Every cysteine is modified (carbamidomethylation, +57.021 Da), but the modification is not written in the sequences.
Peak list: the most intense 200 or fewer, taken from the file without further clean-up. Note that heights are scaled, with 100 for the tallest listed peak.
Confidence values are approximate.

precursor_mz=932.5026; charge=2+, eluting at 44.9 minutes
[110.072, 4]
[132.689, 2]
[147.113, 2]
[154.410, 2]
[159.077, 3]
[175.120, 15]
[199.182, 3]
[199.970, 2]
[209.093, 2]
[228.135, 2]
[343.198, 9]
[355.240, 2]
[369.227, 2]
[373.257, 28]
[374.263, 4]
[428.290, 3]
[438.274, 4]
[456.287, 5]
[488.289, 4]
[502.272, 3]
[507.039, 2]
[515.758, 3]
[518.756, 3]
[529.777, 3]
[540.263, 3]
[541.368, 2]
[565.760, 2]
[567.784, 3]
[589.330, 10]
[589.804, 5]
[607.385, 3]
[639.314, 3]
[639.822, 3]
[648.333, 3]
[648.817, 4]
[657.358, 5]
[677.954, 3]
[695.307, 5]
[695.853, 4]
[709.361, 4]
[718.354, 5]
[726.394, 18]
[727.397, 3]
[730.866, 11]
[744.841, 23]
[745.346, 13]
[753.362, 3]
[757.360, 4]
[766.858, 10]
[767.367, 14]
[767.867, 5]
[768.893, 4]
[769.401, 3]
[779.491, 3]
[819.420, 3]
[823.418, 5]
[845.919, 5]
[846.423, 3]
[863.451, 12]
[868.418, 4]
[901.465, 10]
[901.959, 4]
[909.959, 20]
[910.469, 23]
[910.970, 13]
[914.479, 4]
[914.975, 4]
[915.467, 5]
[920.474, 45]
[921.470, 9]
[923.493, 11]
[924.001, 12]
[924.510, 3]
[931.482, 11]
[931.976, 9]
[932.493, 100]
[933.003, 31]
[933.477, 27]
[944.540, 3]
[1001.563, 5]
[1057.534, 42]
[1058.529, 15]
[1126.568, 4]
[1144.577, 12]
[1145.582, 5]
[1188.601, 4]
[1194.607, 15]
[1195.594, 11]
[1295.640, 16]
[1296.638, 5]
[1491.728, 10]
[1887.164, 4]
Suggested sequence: LLTGAITHHGHHTDVVR (99%)
PTMs: none
Chemical formula: C81H130N28O23
Monoisotopic mass: 1862.9864 Da
Precursor mass error: +2.3 ppm
Share of listed intensity explained: 42%
Bonds covered: 13 of 16
Species: Homo sapiens
Neutral mass: 1862.991 Da
Residues the ladder does not order: G4-A5
Ions assigned: y8+ 920.474, y9+ 1057.534, y3+ 373.257, y6+ 726.394, y11+ 1295.640, y10+ 1194.607, y1+ 175.120, y9+ isotope 1058.529, prec-H2O++ isotope 924.001, y7+ 863.451, prec-H2O++ 923.493, b14+ 1491.728, y5+ 589.330, y8+ isotope 921.470, int LTGA 343.198, b5+ 456.287, y11+ isotope 1296.638, b10+ 1001.563, Imm-H 110.072, y6-NH3+ 709.361, b5-H2O+ 438.274, y12-H2O++ 695.853, y4+ 488.289, y14++ 768.893, y3+ isotope 374.263, y6+ isotope 727.397, y11-NH3++ 639.822, y11-H2O++ 639.314, b9+ 944.540, int TG 159.077, prec-H2O++ 2nd isotope 924.510, y14++ isotope 769.401, y15++ 819.420, a2+ 199.182, a5+ 428.290, y11++ 648.333

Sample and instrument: The sample under study is from Homo sapiens. Fragmentation method: HCD.